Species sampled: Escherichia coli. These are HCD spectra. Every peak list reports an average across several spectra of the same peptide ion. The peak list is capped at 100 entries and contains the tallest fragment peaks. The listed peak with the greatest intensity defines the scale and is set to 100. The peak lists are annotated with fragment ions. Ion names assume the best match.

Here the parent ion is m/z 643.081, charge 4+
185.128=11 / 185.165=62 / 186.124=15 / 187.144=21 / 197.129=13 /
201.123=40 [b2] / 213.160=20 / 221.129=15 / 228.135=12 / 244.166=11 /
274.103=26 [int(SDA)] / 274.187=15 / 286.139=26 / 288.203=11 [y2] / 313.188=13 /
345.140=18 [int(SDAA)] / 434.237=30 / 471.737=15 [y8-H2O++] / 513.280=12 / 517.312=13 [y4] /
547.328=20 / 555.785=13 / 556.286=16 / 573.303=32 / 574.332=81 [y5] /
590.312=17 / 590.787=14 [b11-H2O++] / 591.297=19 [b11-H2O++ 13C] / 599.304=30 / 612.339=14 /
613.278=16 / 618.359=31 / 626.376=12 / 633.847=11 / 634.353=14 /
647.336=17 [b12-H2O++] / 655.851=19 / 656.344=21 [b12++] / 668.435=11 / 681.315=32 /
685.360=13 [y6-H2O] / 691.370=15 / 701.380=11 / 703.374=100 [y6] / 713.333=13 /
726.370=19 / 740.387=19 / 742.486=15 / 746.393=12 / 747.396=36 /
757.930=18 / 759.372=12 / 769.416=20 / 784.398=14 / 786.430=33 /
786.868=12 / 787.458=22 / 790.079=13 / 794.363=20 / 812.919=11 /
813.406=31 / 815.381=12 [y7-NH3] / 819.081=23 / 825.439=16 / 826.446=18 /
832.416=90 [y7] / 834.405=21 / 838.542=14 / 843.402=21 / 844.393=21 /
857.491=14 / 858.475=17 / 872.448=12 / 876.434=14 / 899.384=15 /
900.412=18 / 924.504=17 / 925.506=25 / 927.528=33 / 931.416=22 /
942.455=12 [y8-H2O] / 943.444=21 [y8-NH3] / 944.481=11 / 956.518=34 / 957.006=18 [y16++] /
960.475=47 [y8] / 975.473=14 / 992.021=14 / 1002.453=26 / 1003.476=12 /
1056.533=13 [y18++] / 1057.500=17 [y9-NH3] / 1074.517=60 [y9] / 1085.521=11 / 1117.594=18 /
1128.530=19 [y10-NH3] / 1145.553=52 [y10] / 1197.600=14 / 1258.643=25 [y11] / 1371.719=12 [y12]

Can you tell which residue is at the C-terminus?
The residue is arginine (R).

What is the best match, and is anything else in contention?
ISDAAQAHFAK(cm)LLANQEEGTQIR (prob. 0.99)

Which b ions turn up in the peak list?
b2 and b12.

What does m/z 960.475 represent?
For m/z 960.475, the assignment is y8: the last 8 residues (QEEGTQIR), charge 1+.

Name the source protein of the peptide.
Fe/S biogenesis protein NfuA (nfuA, P63020), residues 4 to 26.